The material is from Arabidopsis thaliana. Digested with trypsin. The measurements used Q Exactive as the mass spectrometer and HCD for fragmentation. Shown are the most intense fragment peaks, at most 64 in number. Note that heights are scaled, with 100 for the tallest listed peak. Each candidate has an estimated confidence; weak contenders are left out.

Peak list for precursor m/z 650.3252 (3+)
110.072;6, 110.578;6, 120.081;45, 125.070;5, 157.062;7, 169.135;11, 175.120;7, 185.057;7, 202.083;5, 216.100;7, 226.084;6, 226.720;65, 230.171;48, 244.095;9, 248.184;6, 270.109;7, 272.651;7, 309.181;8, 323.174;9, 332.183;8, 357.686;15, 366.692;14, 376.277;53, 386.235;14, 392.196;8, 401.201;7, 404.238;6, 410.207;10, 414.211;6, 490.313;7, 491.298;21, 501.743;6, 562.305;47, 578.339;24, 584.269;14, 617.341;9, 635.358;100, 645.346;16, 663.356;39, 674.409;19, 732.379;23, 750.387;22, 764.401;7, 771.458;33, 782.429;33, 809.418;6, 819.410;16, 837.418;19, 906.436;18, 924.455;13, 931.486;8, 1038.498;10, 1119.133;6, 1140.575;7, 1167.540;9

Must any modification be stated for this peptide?
Yes (a TMT 6/10/11-plex tag on the N-terminus and a TMT 6/10/11-plex tag on K15).

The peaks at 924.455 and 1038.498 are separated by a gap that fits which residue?
Here the gap is 114.043, a match for asparagine (N) with its residue mass of 114.043.

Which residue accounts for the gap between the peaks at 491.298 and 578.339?
The step is 87.041; serine (S) has residue mass 87.032 and matches it.

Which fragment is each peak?
y1 376.277
y2 491.298
y3 578.339
y4 635.358
y5 782.429
b2 404.238
b4 562.305
b5 663.356
b6 750.387
b7 837.418
b8 924.455
b9 1038.498
b10 1167.540
y4-H2O 617.341
y4-H2O 2+ 309.181
b5-H2O 645.346
b6-H2O 732.379
b7-H2O 819.410
b8-H2O 906.436
a7 809.418
int SN 202.083
int NE-CO 216.100
int NE-H2O 226.084
int NE 244.095
F immonium 120.081
cleaved tag 230.171

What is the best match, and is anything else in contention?
(+229.16)-SSSATSSSNEFGSDK(+229.16) [99%]